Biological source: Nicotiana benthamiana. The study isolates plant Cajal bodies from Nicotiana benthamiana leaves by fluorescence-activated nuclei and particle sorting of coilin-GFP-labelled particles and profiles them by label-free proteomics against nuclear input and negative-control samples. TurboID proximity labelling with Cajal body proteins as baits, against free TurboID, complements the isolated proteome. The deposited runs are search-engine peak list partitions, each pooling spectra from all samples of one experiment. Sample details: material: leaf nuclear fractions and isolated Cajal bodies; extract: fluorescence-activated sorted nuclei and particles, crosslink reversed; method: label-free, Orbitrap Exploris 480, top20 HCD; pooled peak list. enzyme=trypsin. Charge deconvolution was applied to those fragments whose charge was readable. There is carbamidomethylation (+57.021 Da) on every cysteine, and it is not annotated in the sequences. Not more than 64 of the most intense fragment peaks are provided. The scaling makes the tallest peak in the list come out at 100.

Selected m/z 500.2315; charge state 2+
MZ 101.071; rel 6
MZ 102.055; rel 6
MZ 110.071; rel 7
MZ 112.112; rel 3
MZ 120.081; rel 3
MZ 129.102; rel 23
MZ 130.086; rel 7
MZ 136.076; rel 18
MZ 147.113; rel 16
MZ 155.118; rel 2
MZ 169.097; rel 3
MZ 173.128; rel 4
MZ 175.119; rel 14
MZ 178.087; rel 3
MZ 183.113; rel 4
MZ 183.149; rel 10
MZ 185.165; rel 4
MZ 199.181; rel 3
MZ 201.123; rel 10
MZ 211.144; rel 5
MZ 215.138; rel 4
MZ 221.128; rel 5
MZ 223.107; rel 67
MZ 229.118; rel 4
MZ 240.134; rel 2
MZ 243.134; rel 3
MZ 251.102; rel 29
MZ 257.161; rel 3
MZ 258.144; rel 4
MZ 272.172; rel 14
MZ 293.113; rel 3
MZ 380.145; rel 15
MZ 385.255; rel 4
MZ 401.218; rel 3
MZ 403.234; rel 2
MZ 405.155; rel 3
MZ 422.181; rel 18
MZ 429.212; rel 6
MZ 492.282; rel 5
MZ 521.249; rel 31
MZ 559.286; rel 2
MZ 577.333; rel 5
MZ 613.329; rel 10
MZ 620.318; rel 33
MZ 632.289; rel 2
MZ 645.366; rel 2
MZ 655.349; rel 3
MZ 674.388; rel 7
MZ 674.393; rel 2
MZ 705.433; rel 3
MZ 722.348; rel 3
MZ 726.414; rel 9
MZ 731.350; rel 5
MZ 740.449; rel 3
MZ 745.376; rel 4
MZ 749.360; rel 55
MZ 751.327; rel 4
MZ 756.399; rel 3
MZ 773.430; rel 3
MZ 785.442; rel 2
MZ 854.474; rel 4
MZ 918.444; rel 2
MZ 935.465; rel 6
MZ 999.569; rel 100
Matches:
- SYEVVSCR (prob. 0.99)
Modified residues: only the fixed ones
Chemical formula: C41H66N12O15S
Calculated monoisotopic mass: 998.4491 Da
Intensity explained: 48%
Backbone bonds with an ion: 5 of 7
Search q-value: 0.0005
Residues whose order the peaks leave open: S1-Y2, S6-C7
Peak annotations:
* 175.12 = y1
* 422.18 = y3
* 521.25 = y4
* 620.32 = y5
* 749.36 = y6
* 251.10 = b2
* 380.15 = b3
* 405.16 = y3-NH3
* 731.35 = y6-H2O
* 223.11 = a2
* 201.12 = int. EV-CO
* 229.12 = int. EV
* 293.11 = int. YE
* 102.06 = immonium E
* 136.08 = immonium Y